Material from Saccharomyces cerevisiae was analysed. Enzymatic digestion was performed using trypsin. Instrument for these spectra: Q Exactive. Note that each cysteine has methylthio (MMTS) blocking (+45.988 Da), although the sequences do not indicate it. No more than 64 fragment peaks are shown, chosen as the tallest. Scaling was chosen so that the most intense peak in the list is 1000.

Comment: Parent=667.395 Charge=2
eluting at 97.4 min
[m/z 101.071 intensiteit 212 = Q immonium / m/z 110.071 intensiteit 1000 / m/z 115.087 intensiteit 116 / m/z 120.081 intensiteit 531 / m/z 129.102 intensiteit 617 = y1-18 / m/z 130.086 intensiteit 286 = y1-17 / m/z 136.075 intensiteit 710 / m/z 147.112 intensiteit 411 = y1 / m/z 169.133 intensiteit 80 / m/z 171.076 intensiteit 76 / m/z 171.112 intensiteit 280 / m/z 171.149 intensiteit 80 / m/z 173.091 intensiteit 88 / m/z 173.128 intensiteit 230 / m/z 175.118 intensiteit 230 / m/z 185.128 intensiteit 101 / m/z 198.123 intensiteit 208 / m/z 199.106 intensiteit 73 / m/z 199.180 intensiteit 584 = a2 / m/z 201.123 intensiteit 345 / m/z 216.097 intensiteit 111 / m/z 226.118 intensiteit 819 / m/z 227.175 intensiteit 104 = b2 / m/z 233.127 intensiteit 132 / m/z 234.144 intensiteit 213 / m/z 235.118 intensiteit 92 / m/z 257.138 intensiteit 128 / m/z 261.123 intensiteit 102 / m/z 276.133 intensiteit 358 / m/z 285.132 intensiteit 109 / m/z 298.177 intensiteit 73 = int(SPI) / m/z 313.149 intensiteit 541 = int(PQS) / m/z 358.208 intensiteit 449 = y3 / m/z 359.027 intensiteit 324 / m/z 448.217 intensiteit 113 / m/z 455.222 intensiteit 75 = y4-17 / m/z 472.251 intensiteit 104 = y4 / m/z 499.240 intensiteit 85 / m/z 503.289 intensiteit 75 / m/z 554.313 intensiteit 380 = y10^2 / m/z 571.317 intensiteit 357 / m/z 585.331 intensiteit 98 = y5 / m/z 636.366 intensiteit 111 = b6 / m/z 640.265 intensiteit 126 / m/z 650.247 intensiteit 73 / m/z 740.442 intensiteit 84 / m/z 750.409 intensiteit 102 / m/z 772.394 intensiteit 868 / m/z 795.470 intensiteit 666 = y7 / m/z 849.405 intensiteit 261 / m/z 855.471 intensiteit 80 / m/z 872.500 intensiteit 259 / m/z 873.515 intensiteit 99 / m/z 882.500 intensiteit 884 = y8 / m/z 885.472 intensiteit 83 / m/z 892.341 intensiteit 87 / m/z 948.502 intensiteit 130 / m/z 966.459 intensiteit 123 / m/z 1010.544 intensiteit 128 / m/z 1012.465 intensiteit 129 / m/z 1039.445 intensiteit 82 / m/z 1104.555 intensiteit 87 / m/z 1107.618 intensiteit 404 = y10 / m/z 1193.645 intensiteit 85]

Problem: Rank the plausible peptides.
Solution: LLPQSPILNPNK
Conf.: 99%

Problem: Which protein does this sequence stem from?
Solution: AP-2 complex subunit beta (APL1, P27351), residues 608 to 619.

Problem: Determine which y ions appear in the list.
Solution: y1, y3, y4, y5, y7, y8 and y10.

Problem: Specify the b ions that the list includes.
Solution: b2 and b6.